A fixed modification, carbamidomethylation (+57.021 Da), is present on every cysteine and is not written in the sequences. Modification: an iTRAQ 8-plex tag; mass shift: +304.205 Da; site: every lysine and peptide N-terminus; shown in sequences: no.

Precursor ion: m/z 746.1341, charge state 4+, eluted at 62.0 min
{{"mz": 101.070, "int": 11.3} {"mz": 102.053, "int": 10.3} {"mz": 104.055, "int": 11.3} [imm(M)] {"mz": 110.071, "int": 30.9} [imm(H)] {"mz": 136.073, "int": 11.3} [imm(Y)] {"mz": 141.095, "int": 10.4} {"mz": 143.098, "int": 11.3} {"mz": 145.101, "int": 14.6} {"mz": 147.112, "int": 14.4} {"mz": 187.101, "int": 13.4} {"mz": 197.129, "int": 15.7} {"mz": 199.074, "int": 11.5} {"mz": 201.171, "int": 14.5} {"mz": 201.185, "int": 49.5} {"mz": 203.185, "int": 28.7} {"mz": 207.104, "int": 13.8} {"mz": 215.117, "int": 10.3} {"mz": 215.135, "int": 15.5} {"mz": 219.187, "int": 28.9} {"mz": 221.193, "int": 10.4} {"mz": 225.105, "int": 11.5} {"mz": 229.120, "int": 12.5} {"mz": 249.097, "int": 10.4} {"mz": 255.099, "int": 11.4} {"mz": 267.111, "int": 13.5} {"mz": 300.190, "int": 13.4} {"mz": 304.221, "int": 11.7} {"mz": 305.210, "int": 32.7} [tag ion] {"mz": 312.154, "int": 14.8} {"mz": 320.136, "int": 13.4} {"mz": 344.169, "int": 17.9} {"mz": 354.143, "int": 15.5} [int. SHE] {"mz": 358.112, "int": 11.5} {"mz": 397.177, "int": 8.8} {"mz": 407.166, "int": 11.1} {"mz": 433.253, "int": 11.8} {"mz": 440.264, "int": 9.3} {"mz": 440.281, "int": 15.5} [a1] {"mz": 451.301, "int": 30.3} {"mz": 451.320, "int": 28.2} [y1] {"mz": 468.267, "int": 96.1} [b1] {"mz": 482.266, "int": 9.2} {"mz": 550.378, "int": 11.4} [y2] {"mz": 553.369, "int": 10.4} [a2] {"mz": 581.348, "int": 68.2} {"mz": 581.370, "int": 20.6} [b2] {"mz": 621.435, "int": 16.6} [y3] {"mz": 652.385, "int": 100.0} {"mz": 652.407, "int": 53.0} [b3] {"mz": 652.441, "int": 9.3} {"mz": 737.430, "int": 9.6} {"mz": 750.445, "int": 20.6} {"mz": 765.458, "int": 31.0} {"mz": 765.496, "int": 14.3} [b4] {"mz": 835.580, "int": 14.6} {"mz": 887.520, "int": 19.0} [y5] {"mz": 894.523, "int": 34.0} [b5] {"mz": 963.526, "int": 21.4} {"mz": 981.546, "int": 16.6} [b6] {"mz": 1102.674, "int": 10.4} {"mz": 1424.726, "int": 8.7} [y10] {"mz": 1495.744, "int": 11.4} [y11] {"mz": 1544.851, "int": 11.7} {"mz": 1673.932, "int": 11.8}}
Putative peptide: YLALESMCTLASSEFSHEAVK - 99%
Chemical formula: C117[13C]14H209N31[15N]2O41S2
Bonds covered: 12 of 20
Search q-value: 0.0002
Measured neutral mass: 2980.507 Da
Order not shown by the fragments: M7-L10, S12-S16, H17-E18

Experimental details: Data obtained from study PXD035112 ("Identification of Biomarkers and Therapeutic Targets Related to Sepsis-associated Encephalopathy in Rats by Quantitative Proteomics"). Species of origin: Rattus norvegicus. Sample conditions: strain: Sprague-Dawley; material: whole brain tissue; time: 24 h after surgery; mixed groups: cecal ligation and puncture sepsis and sham surgery. Proteins were subjected to digestion with trypsin. Acquired on TripleTOF 5600.